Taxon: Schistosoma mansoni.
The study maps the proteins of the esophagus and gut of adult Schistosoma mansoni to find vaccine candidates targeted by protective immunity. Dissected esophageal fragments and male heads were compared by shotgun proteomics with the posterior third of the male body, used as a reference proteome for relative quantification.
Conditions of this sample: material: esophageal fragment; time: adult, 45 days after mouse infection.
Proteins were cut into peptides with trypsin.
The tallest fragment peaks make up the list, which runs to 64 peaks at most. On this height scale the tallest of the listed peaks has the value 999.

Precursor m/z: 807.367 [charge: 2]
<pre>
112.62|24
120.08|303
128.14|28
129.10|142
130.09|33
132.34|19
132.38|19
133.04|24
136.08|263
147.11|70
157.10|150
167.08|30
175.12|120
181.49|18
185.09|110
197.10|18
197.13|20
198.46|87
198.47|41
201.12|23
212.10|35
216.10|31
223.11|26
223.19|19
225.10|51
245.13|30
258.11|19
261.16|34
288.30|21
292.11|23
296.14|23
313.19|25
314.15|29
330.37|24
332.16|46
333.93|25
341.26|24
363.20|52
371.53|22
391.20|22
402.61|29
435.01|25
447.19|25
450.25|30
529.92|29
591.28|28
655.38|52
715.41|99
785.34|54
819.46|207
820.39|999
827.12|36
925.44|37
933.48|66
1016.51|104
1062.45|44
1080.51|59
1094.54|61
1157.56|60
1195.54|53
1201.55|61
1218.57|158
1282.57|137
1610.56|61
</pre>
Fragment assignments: 175.12 -> y1 | 450.25 -> y3 | 820.39 -> y7 | 933.48 -> y8 | 1080.51 -> y9 | 1195.54 -> y10 | 1282.57 -> y11 | 185.09 -> b2 | 332.16 -> b3 | 1016.51 -> y9-CH4SO | 1218.57 -> y11-CH4SO | 167.08 -> b2-H2O | 314.15 -> b3-H2O | 157.10 -> a2 | 245.13 -> int. PF | 447.19 -> int. PFSD | 120.08 -> imm(F)
Assignment: SPFSDM[Oxidation]LPGSEFQR
Probability correct: 0.99
Runners-up: -
PTMs: oxidation on M6; Share of listed intensity explained: 53%; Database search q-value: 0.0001; Source protein: 2-oxoglutarate dehydrogenase complex component E1 (A0A3Q0KF78); Location: 848-861; Taxon: Schistosoma mansoni; Stretches of unproven order: S1-P2, P8-E11, F12-Q13